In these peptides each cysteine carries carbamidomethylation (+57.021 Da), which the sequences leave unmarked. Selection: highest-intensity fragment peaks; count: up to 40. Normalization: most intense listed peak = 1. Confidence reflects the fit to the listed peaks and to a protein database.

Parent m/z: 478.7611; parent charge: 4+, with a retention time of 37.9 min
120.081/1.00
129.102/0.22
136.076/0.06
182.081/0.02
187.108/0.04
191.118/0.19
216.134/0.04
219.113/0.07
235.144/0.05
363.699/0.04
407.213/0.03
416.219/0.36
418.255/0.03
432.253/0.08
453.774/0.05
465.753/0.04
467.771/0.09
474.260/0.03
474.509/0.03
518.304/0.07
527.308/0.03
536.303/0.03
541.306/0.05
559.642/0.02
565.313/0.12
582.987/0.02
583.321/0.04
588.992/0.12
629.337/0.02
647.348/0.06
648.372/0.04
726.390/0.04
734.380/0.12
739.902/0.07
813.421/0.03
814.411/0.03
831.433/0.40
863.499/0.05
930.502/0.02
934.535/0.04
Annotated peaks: 518.304 y4; 647.348 y5; 734.380 y6; 831.433 y7; 416.219 y7^2+; 930.502 y8; 465.753 y8^2+; 739.902 y12^2+; 536.303 y13^3+; 565.313 y14^3+; 588.992 y15^3+; 219.113 b2; 541.306 b9^2+; 216.134 y2-18; 629.337 y5-18; 813.421 y7-18; 814.411 y7-17; 407.213 y7-18^2+; 191.118 a2; 474.260 parent-18^4+; 474.509 parent-17^4+; 726.390 int PSEQRK; 120.081 Imm-F; 136.076 Imm-Y
Hits:
1) FASKKEKYVPSEQRKS, confident, 99%
Modifications: none
Chemical formula: C85H138N24O26
Monoisotopic mass: 1911.0214 Da
Explained intensity: 77%
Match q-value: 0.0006
Species: Trichoplusia ni
Precursor neutral mass: 1911.015 Da
Cleavage: one end was not made by the enzyme
Order taken from the database: K5-Y8, Q13-S16

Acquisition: The sample originates from Trichoplusia ni. Recorded for this sample: strain: High Five cells; material: purified recombinant human UBR4/KCMF1/CALM1 complex with copurified insect proteins; extract: HisTrap affinity and size-exclusion purification. Protein cleavage by Asp-N. The instrument in this experiment was Orbitrap Exploris 480; ions were fragmented by HCD.